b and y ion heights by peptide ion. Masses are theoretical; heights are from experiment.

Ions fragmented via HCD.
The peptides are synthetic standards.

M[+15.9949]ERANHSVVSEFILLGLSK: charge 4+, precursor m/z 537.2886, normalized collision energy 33
147.113 / 23 <y1>
234.145 / 29 <y2>
347.229 / 9 <y3>
404.250 / 76 <y4>
421.682 / 34 <b7 2+>
471.217 / 37 <b8 2+>
517.334 / 59 <y5>
520.751 / 44 <b9 2+>
564.267 / 17 <b10 2+>
628.788 / 87 <b11 2+>
630.419 / 100 <y6>
702.322 / 74 <b12 2+>
743.503 / 16 <y7>
758.864 / 24 <b13 2+>
1040.494 / 9 <b9>

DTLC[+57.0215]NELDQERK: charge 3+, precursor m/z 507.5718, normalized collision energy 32
147.113 / 18 <y1>
217.082 / 29 <b2>
303.214 / 13 <y2>
338.175 / 3 <y5 2+>
394.717 / 5 <y6 2+>
432.257 / 6 <y3>
459.238 / 7 <y7 2+>
516.259 / 27 <y8 2+>
560.315 / 29 <y4>
596.275 / 100 <y9 2+>
652.817 / 56 <y10 2+>
675.342 / 47 <y5>
788.426 / 31 <y6>
917.469 / 21 <y7>
1031.512 / 29 <y8>
1191.542 / 3 <y9>

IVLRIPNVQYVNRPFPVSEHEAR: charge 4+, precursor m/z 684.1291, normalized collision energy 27
175.119 / 3 <y1>
213.160 / 20 <b2>
246.156 / 5 <y2>
256.632 / 9 <y4 2+>
298.218 / 3 <b5 2+>
364.670 / 11 <y6 2+>
375.199 / 4 <y3>
403.766 / 14 <b7 2+>
453.300 / 12 <b8 2+>
462.730 / 8 <y8 2+>
482.345 / 4 <b4>
512.258 / 11 <y4>
513.267 / 4 <y13 3+>
517.329 / 13 <b9 2+>
522.647 / 5 <b13 3+>
567.622 / 10 <y14 3+>
595.429 / 10 <b5>
598.861 / 6 <b10 2+>
610.308 / 5 <y15 3+>
641.300 / 5 <y5>
643.331 / 10 <y16 3+>
681.345 / 5 <y17 3+>
713.696 / 6 <y18 3+>
719.863 / 26 <y12 2+>
728.332 / 26 <y6>
751.391 / 4 <y19 3+>
769.397 / 41 <y13 2+>
803.424 / 6 <y20 3+>
806.525 / 36 <b7>
830.120 / 5 <b21 3+>
841.119 / 100 <y21 3+>
850.929 / 97 <y14 2+>
874.142 / 41 <y22 3+>
914.958 / 44 <y15 2+>
924.453 / 7 <y8>
964.492 / 8 <y16 2+>
1033.652 / 8 <b9>
1111.626 / 6 <b19 2+>

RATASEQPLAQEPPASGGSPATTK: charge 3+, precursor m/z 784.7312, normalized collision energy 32
147.113 / 3 <y1>
228.146 / 1 <b2>
244.135 / 1 <b5 2+>
248.160 / 5 <y2>
308.656 / 2 <b6 2+>
329.193 / 1 <b3>
349.208 / 4 <y3>
372.685 / 11 <b7 2+>
400.230 / 4 <b4>
420.245 / 1 <y4>
421.212 / 21 <b8 2+>
477.754 / 8 <b9 2+>
487.251 / 19 <y11 2+>
487.262 / 19 <b5>
513.272 / 8 <b10 2+>
517.298 / 14 <y5>
535.777 / 100 <y12 2+>
577.302 / 2 <b11 2+>
604.330 / 2 <y6>
616.305 / 13 <b6>
641.823 / 7 <b12 2+>
661.352 / 3 <y7>
690.349 / 1 <b13 2+>
718.373 / 9 <y8>
744.363 / 59 <b7>
804.915 / 1 <y17 2+>
805.405 / 13 <y9>
841.416 / 1 <b8>
876.442 / 7 <y10>
954.500 / 12 <b9>
973.495 / 18 <y11>
1025.537 / 14 <b10>
1070.548 / 47 <y12>
1098.543 / 1 <y23 2+>
1153.596 / 6 <b11>
1199.590 / 3 <y13>
1282.639 / 30 <b12>
1327.649 / 1 <y14>
1398.686 / 1 <y15>

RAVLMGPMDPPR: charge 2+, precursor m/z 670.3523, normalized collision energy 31
175.119 / 12 <y1>
272.172 / 1 <y2>
327.214 / 1 <b3>
369.224 / 100 <y3>
571.338 / 1 <b5>
628.360 / 1 <b6>
712.345 / 1 <y6>
769.366 / 1 <y7>
856.453 / 1 <b8>
971.480 / 96 <b9>
1013.491 / 1 <y9>
1183.596 / 1 <y11>

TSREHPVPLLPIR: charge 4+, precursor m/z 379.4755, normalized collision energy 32
175.119 / 29 <y1>
193.132 / 19 <y3 2+>
249.674 / 1 <y4 2+>
288.203 / 18 <y2>
306.148 / 7 <b5 2+>
345.188 / 1 <b3>
354.675 / 16 <b6 2+>
385.256 / 100 <y3>
404.209 / 61 <b7 2+>
452.735 / 17 <b8 2+>
474.231 / 2 <b4>
498.340 / 3 <y4>
509.277 / 9 <b9 2+>
611.290 / 50 <b5>
708.342 / 3 <b6>
807.411 / 33 <b7>

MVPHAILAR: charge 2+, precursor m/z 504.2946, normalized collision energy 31
175.119 / 6 <y1>
231.116 / 6 <b2>
340.714 / 29 <y6 2+>
359.240 / 2 <y3>
389.240 / 100 <y7 2+>
438.774 / 1 <y8 2+>
465.228 / 1 <b4>
472.324 / 6 <y4>
543.361 / 28 <y5>
680.420 / 9 <y6>
777.473 / 35 <y7>

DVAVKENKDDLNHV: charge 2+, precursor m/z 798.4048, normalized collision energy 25
215.103 / 14 <b2>
255.145 / 40 <y2>
286.140 / 57 <b3>
369.188 / 15 <y3>
385.208 / 21 <b4>
482.272 / 15 <y4>
513.303 / 2 <b5>
597.299 / 19 <y5>
606.304 / 31 <y10 2+>
642.346 / 12 <b6>
655.839 / 26 <y11 2+>
691.357 / 38 <y12 2+>
712.326 / 10 <y6>
739.865 / 100 <b13 2+>
740.891 / 31 <y13 2+>
756.389 / 5 <b7>
840.421 / 6 <y7>
884.484 / 6 <b8>
954.464 / 16 <y8>
999.511 / 10 <b9>
1083.506 / 26 <y9>
1114.537 / 10 <b10>
1211.601 / 22 <y10>
1227.622 / 5 <b11>
1310.670 / 3 <y11>
1341.664 / 11 <b12>

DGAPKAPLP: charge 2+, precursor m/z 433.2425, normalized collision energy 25
116.071 / 100 <y1>
229.155 / 97 <y2>
244.093 / 12 <b3>
319.169 / 36 <b7 2+>
540.278 / 15 <b6>
622.392 / 15 <y6>
750.414 / 82 <b8>

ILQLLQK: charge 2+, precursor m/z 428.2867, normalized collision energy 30
147.113 / 14 <y1>
227.175 / 33 <b2>
275.171 / 32 <y2>
355.234 / 46 <b3>
371.745 / 4 <y6 2+>
388.255 / 39 <y3>
468.318 / 9 <b4>
501.340 / 40 <y4>
629.398 / 100 <y5>
742.482 / 86 <y6>

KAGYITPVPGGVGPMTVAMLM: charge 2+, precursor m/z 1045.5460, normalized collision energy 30
150.058 / 7 <y1>
263.142 / 28 <y2>
420.224 / 8 <b4>
465.220 / 6 <y4>
533.308 / 41 <b5>
634.356 / 56 <b6>
647.861 / 9 <b14 2+>
713.382 / 19 <b15 2+>
731.409 / 5 <b7>
763.905 / 30 <b16 2+>
813.440 / 33 <b17 2+>
830.477 / 92 <b8>
848.958 / 100 <b18 2+>
893.429 / 13 <y8>
914.478 / 19 <b19 2+>
927.530 / 6 <b9>
950.451 / 8 <y9>
971.020 / 11 <b20 2+>
1140.641 / 30 <b12>
1197.663 / 18 <b13>
1260.615 / 33 <y13>

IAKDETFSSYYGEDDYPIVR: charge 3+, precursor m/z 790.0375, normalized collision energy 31
175.119 / 17 <y1>
185.128 / 4 <b2>
242.666 / 7 <y4 2+>
274.187 / 7 <y2>
313.223 / 1 <b3>
324.197 / 1 <y5 2+>
387.271 / 6 <y3>
403.208 / 1 <b7 2+>
428.250 / 3 <b4>
484.324 / 65 <y4>
557.293 / 3 <b5>
571.772 / 1 <b10 2+>
613.788 / 3 <y10 2+>
647.388 / 68 <y5>
658.341 / 6 <b6>
762.414 / 31 <y6>
805.409 / 8 <b7>
877.441 / 43 <y7>
892.441 / 5 <b8>
979.473 / 15 <b9>
1006.484 / 20 <y8>
1063.505 / 100 <y9>
1092.492 / 2 <y18 2+>
1142.536 / 12 <b10>
1226.569 / 34 <y10>
1305.600 / 2 <b11>
1362.621 / 2 <b12>
1389.632 / 3 <y11>
1476.664 / 2 <y12>

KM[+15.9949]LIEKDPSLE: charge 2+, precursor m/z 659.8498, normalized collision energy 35
148.060 / 50 <y1>
261.145 / 57 <y2>
276.138 / 36 <b2>
348.177 / 9 <y3>
380.225 / 1 <b6 2+>
389.222 / 21 <b3>
409.201 / 1 <y7 2+>
437.739 / 23 <b7 2+>
445.229 / 100 <y4>
465.743 / 1 <y8 2+>
486.265 / 32 <b8 2+>
502.306 / 22 <b4>
529.781 / 25 <b9 2+>
560.256 / 17 <y5>
586.323 / 26 <b10 2+>
631.348 / 18 <b5>
688.351 / 31 <y6>
759.443 / 8 <b6>
817.394 / 32 <y7>
874.470 / 29 <b7>
930.478 / 25 <y8>
1043.562 / 26 <y9>
1058.555 / 6 <b9>
1190.597 / 11 <y10>

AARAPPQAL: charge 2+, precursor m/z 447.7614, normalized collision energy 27
132.102 / 31 <y1>
143.081 / 1 <b2>
185.614 / 1 <b4 2+>
203.139 / 48 <y2>
234.140 / 51 <b5 2+>
282.666 / 51 <b6 2+>
299.183 / 7 <b3>
346.696 / 72 <b7 2+>
370.220 / 15 <b4>
382.214 / 32 <b8 2+>
428.250 / 3 <y4>
467.272 / 14 <b5>
525.303 / 7 <y5>
564.325 / 3 <b6>
596.340 / 2 <y6>
692.384 / 100 <b7>
752.441 / 3 <y7>
763.421 / 29 <b8>
823.478 / 1 <y8>